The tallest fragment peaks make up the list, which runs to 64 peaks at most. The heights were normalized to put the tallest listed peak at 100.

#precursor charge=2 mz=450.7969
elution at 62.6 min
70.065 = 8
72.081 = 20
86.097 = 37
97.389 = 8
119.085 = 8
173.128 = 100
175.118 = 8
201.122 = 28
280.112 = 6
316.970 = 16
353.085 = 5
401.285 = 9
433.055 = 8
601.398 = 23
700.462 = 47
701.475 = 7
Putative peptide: SIVSLLLR (prob. 99%)
Mods: none
Bonds covered: 4 of 7
Precursor neutral mass: 899.579 Da
Order not shown by the fragments: S1-I2, S4-L5
Ions assigned: V immonium at 72.081, L/I immonium at 86.097, a2 at 173.128, y1 at 175.118, b2 at 201.122, y3 at 401.285, y5 at 601.398, y6 at 700.462

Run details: Sample source (organism): Saccharomyces cerevisiae. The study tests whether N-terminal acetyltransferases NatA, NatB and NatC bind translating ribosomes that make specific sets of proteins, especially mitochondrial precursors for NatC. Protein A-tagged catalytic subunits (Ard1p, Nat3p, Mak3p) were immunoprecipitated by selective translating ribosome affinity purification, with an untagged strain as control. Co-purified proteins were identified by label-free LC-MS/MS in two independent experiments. Recorded for this sample: strain: BY4741; material: cells; genotype: NAT3-protein A tagged; treatment: bait Nat3p (NatB); extract: IgG affinity purification of translating ribosomes (sel-TRAP). Protein cleavage by trypsin. Fragmentation was carried out by HCD, with Q Exactive as the instrument.